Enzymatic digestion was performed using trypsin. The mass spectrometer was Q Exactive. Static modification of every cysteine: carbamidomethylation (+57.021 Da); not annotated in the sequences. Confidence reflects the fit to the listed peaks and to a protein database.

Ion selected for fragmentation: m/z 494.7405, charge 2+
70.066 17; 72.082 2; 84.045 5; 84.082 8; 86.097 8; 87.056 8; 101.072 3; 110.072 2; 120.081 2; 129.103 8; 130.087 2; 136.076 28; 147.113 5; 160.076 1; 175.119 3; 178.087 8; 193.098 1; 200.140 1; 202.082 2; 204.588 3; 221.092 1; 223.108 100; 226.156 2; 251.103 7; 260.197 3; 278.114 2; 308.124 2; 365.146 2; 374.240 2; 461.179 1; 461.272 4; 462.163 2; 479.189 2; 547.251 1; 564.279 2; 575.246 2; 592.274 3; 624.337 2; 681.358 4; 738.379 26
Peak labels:
y1: 147.113
y2: 260.197
y3: 374.240
y4: 461.272
y5: 624.337
y6: 681.358
y7: 738.379
b2: 251.103
b3: 308.124
b4: 365.146
y1-H2O: 129.103
y1-NH3: 130.087
a2: 223.108
internal YG-CO: 193.098
internal SN: 202.082
internal YG: 221.092
internal YGG: 278.114
K-NH3 immonium: 84.082
L/I immonium: 86.097
N immonium: 87.056
Y immonium: 136.076
Best hit: SYGGYSNIK (0.99)
Mods: none | Molecular formula: C44H65N11O15 | Calculated monoisotopic mass: 987.4662 Da | Backbone bonds with an ion: 7 of 8 | Observed mass: 987.466 Da